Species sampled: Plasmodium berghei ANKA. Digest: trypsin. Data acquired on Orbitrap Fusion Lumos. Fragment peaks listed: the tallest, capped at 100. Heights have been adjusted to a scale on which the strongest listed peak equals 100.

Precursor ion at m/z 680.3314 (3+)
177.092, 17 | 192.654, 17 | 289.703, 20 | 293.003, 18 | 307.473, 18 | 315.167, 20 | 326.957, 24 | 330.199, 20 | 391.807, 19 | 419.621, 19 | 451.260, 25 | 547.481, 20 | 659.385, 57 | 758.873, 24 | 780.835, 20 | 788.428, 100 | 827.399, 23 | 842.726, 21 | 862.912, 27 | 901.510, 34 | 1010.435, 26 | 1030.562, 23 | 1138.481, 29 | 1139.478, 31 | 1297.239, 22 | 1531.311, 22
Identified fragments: y5 = 659.385; y5^2+ = 330.199; y6 +E = 788.428; y7 +I = 901.510; y7^2+ = 451.260; y8 +E = 1030.562; y12^2+ = 758.873; y13^2+ +H = 827.399; y14^2+ +A = 862.912; b3 +NSL = 315.167; b10 = 1138.481; b10 isotope = 1139.478
Putative peptide: NSLAHN[+0.9840]NEQEIEELNKR
Match probability: 40%
Could also be: NSLAHNN[+0.9840]EQEIEELNKR, 40%; NSLAHNNEQ[+0.9840]EIEELNKR, 5%
The fragments leave the site open.
Source protein: FACT complex subunit (PBANKA_1232200, A0A509ANT9)
Location: 529-545
Protein's organism: Plasmodium berghei
Observed mass: 2037.972 Da